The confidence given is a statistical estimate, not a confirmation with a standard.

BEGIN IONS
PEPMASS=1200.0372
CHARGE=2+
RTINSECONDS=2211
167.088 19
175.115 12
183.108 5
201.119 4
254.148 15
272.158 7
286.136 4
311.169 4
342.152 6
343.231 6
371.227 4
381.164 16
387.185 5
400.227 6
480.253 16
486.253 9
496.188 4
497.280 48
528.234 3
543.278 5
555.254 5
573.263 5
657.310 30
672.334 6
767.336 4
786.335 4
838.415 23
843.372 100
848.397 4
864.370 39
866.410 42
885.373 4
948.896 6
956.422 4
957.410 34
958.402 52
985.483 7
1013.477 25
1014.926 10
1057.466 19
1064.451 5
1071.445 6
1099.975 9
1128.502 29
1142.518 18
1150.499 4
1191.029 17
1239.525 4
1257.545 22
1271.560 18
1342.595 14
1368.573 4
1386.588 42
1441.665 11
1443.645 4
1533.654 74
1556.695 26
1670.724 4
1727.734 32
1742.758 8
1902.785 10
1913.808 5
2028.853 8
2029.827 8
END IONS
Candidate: VTAVDWH[Carbamidomethyl]FEEAVDGEC[Carbamidomethyl]PPQR, 90%
Precursor error: -2.1 ppm; Explained intensity: 91%; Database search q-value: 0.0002; Order taken from the database: G14-E15, P18-R20
Peak assignments:
b(3)-H2O	254.148
b(3)	272.158
int AVD	286.136
int H[Carbamidomethyl]F	342.152
a(4)	343.231
b(4)	371.227
int WH[Carbamidomethyl]	381.164
int TAVD	387.185
y(3)	400.227
y(4)-NH3	480.253
b(5)	486.253
int DWH[Carbamidomethyl]	496.188
y(4)	497.280
int WH[Carbamidomethyl]F	528.234
y(5)	657.310
b(6)	672.334
y(13) 2+	767.336
a(7)	838.415
y(7)	843.372
b(7)-H2O	848.397
y(14) 2+	864.370
b(7)	866.410
y(15)-NH3 2+	948.896
y(15) 2+	957.410
y(8)	958.402
a(8)	985.483
b(8)	1013.477
y(16) 2+	1014.926
y(9)	1057.466
y(17) 2+	1064.451
y(18) 2+	1099.975
y(10)	1128.502
b(9)	1142.518
y(19) 2+	1150.499
p-H2O 2+	1191.029
y(11)-H2O	1239.525
y(11)	1257.545
b(10)	1271.560
b(11)	1342.595
y(12)-H2O	1368.573
y(12)	1386.588
b(12)	1441.665
y(13)	1533.654
b(13)	1556.695
y(14)	1727.734
b(15)	1742.758
b(16)	1902.785
y(15)	1913.808
y(16)	2028.853

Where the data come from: Sample organism: Homo sapiens. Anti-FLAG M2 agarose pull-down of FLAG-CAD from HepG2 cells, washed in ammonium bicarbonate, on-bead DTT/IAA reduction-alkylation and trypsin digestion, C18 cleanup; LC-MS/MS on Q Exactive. Recorded for this sample: strain: HepG2; material: cell lysate; genotype: stable expression of FLAG-tagged CAD; treatment: pull-down with bait FLAG-CAD; extract: anti-FLAG M2 affinity purification, on-bead tryptic digest. Protein digestion was performed with trypsin. How were the spectra acquired? On Q Exactive, using HCD.